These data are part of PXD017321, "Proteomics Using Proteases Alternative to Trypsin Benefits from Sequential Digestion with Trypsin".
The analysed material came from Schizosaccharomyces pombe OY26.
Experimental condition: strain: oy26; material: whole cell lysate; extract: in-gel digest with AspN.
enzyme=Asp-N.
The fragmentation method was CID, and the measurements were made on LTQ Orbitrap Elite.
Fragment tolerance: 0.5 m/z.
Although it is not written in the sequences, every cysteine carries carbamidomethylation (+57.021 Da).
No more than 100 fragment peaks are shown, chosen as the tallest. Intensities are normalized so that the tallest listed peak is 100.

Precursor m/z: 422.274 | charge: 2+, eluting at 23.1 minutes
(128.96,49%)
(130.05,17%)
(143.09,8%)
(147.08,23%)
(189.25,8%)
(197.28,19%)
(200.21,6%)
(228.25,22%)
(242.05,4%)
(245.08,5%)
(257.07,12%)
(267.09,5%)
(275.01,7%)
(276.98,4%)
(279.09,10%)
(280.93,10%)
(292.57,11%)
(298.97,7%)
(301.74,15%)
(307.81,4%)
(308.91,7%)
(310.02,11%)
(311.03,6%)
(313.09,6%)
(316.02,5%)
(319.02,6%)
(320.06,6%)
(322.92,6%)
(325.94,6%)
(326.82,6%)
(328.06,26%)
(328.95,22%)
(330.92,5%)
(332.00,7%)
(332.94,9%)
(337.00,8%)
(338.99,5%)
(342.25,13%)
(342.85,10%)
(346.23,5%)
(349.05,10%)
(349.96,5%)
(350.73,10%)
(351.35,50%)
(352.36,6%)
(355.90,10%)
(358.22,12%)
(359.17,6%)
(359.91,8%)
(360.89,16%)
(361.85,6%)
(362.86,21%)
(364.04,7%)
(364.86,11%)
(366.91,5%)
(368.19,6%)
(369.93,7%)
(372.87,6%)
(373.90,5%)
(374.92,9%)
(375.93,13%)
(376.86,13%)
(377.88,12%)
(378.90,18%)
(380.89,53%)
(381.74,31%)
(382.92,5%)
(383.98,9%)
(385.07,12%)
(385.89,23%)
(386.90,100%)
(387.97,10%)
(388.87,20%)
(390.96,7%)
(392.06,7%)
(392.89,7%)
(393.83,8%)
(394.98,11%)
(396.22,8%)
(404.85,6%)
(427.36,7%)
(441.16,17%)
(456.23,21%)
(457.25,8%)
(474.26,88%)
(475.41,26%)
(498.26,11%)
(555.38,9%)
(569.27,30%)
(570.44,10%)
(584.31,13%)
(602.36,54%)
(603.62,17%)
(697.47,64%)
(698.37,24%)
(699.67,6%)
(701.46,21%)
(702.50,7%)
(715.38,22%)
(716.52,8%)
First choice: AAVKAGAKK (very strong)
Elemental formula: C37H70N12O10; Monoisotopic mass: 842.5338 Da; Explained intensity: 38%; Cleavages seen: 8 of 8; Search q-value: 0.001; Termini: one end was not made by the enzyme
Annotation: 143.09 -> b2+ | 147.08 -> y1+ | 242.05 -> b3+ | 301.74 -> y6++ | 346.23 -> y3+ | 351.35 -> y7++ | 386.90 -> y8++ | 441.16 -> b5+ | 474.26 -> y5+ | 475.41 -> y5+ 13C | 498.26 -> b6+ | 569.27 -> b7+ | 570.44 -> b7+ 13C | 602.36 -> y6+ | 697.47 -> b8+ | 698.37 -> b8+ 13C | 701.46 -> y7+ | 702.50 -> y7+ 13C